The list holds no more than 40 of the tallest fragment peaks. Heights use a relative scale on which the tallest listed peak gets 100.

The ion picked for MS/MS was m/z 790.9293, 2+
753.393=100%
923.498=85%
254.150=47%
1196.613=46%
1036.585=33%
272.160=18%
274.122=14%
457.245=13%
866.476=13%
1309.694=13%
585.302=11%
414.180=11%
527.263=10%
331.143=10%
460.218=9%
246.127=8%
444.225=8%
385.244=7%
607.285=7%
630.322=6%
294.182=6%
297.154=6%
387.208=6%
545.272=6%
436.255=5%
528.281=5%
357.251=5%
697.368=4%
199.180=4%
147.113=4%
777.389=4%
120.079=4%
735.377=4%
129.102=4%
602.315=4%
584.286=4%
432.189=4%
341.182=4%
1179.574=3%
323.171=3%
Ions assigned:
147.113 y1
294.182 y2
457.245 y3
528.281 y4
585.302 y5
753.393 y7
866.476 y8
923.498 y9
1036.585 y10
1196.613 y11
1309.694 y12
272.160 b3
385.244 b4
545.272 b5
129.102 y1-H2O
254.150 b3-H2O
527.263 b5-H2O
697.368 b7-H2O
357.251 a4
246.127 internal-IC[Carbamidomethyl]-CO
274.122 internal-IC[Carbamidomethyl]
297.154 internal-PAGA
331.143 internal-C[Carbamidomethyl]IG
387.208 internal-IIC[Carbamidomethyl]
444.225 internal-IC[Carbamidomethyl]IG
460.218 internal-PAGAY
607.285 internal-PAGAYF
120.079 immonium F
Rank 1: GTIIC[Carbamidomethyl]IGLPAGAYFK (firm, 99%)
Modifications: carbamidomethylation on C5
Calculated monoisotopic mass: 1579.8432 Da
Error: +0.5 ppm
Protein match: alcohol dehydrogenase (SMACR_02442, A0A8S8ZTK0)
Species: Sordaria macrospora
Precursor neutral mass: 1579.844 Da
Residues whose order the peaks leave open: G1-I3, P9-A10

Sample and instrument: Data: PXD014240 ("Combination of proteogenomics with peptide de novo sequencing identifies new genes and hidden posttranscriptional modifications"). The sample was obtained from Sordaria macrospora. Sample conditions: strain: R19027 (wild type); genotype: wild type; genome: PRJNA391581; material: mycelium; time: 7 days; medium: BMM liquid medium; method: trypsin digestion, pH 8. Protein cleavage by trypsin.